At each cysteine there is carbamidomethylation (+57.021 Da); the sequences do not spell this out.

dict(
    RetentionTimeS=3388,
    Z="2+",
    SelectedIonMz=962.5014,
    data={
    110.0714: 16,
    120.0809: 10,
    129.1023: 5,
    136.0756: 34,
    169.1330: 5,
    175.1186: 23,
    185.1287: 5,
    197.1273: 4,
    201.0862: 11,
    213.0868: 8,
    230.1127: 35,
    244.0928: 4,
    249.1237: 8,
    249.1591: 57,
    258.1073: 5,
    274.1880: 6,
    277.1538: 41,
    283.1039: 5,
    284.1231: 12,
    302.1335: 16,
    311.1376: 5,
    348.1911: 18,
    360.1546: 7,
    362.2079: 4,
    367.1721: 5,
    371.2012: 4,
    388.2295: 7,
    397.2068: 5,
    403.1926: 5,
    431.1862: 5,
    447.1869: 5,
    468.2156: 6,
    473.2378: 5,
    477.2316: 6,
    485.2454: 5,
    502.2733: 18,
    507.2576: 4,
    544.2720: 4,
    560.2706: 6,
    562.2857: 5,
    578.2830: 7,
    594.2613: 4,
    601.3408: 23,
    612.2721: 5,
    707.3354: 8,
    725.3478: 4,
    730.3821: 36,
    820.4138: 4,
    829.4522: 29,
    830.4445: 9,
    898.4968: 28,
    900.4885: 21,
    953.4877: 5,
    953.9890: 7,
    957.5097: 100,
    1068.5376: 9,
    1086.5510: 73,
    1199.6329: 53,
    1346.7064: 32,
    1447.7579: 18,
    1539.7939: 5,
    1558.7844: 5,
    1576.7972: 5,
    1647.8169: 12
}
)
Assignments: y1 (175.1186); y2 (274.1880); y3 (388.2295); y4 (502.2733); y5 (601.3408); y6 (730.3821); y7 (829.4522); y8 (900.4885); y9 (957.5097); y10 (1086.5510); y11 (1199.6329); y12 (1346.7064); y13 (1447.7579); y14 (1576.7972); y15 (1647.8169); b2 (277.1538); b3 (348.1911); b4 (477.2316); b5 (578.2830); b6 (725.3478); y3-NH3 (371.2012); y4-NH3 (485.2454); y10-H2O (1068.5376); y14-H2O (1558.7844); b5-H2O (560.2706); b6-H2O (707.3354); b7-H2O (820.4138); a2 (249.1591); p-H2O 2+ (953.4877); p-NH3 2+ (953.9890); int. IA (185.1287); int. AE (201.0862); int. TF (249.1237); int. EGA (258.1073); int. AET-H2O (284.1231); int. AET (302.1335); int. TFL (362.2079); immonium F (120.0809); immonium Y (136.0756)
Proposed peptide: YIAETFLEGAVEVNNVR [90%]
Formula: C86H134N22O28 | Calculated mass: 1922.9738 Da | Explained intensity: 79% | Bonds covered: 15 of 16 | Observed mass: 1922.988 Da | Order taken from the database: Y1-I2

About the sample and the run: Proteolysis was carried out with trypsin. For these measurements the instrument was Q Exactive and fragmentation was done by HCD.